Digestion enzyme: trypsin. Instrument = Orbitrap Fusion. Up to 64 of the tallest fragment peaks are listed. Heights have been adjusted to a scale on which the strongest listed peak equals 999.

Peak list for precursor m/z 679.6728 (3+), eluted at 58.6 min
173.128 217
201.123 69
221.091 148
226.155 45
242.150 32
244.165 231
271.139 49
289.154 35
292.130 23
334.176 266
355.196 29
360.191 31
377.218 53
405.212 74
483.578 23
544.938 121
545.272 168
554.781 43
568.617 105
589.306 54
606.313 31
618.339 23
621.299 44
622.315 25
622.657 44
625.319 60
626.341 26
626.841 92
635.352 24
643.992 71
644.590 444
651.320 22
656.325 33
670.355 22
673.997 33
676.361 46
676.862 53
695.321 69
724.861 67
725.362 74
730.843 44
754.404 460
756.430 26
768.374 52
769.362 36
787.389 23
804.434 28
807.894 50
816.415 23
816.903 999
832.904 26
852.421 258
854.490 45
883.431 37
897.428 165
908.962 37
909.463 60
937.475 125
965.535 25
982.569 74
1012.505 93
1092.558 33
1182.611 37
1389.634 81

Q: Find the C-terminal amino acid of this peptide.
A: K = lysine.

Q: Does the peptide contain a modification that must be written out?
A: No.

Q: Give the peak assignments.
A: 221.091 b2, 226.155 y2-18, 242.150 int GLA, 244.165 y2, 334.176 b3, 355.196 y3-18, 377.218 a4, 405.212 b4, 554.781 y9-17^2, 568.617 y15^3, 606.313 y16^3, 621.299 int PSHEGL, 625.319 y17^3, 656.325 y11^2, 673.997 p-17^3, 724.861 y12^2, 725.362 y12^2 M+1, 768.374 b14^2, 787.389 y6, 807.894 y14-18^2, 816.903 y14^2, 832.904 b15^2, 852.421 y15^2, 897.428 b16^2, 908.962 y16^2, 909.463 y16^2 M+1, 937.475 y17^2, 1012.505 y8, 1182.611 y10

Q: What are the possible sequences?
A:
1. YGLAPSHEGLPQREEEPK 99%